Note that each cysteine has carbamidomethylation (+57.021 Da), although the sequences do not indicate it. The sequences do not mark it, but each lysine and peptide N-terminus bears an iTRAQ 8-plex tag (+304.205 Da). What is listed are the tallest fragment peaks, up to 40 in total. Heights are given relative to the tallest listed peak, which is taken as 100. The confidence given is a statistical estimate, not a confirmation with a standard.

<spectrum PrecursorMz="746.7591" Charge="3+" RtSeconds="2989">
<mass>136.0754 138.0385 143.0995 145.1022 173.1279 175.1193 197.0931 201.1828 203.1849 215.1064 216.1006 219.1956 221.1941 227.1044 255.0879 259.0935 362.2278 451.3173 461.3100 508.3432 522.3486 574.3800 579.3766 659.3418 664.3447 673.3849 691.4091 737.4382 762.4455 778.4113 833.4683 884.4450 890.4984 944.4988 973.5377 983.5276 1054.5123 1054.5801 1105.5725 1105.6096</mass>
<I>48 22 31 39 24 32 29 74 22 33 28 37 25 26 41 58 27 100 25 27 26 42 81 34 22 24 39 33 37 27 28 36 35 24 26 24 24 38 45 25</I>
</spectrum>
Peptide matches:
* WSIAAGTNLLSQLGAK [very strong, 99%]
Calculated mass: 2237.2993 Da
Precursor error: -19.6 ppm
Share of listed intensity explained: 30%
Cleavages seen: 8 of 15
Observed mass: 2237.255 Da
Residues the ladder does not order: W1-I3, T7-N8, L9-L13
Peak labels:
y_1 451.3173
y_2 522.3486
y_3 579.3766
b_3-H2O 673.3849
b_3 691.4091
b_4 762.4455
b_5 833.4683
b_6 890.4984
b_7-H2O 973.5377
b_8 1105.6096

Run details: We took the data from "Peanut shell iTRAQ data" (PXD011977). The biological material was derived from Arachis hypogaea. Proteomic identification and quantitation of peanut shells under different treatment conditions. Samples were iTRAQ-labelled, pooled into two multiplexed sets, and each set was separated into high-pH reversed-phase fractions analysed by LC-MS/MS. Conditions of this sample: run type: fraction series; material: shell; extract: high-pH reversed-phase peptide fraction; itraq channels: mixed treatment conditions. The sample was digested using trypsin. Which instrument? TripleTOF 5600.